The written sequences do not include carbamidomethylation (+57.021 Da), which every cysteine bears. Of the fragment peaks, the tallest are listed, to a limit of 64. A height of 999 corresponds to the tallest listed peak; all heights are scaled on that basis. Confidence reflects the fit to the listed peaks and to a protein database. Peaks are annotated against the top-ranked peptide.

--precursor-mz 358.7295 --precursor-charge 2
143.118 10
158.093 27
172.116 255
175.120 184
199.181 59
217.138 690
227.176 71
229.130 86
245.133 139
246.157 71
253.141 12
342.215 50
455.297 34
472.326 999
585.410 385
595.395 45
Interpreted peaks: 175.120 = y1; 246.157 = y2; 472.326 = y4; 585.410 = y5; 245.133 = b2; 158.093 = y1-NH3; 229.130 = y2-NH3; 342.215 = y3-NH3; 455.297 = y4-NH3; 217.138 = a2; 199.181 = internal-LL-CO; 227.176 = internal-LL
Interpretation: MLLLAR
How sure: 75%
Alternative assignments: MIIIAR (confidence 20%)

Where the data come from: The sample under study is from Homo sapiens. Proteolysis was carried out with trypsin. The spectra were recorded with HCD fragmentation.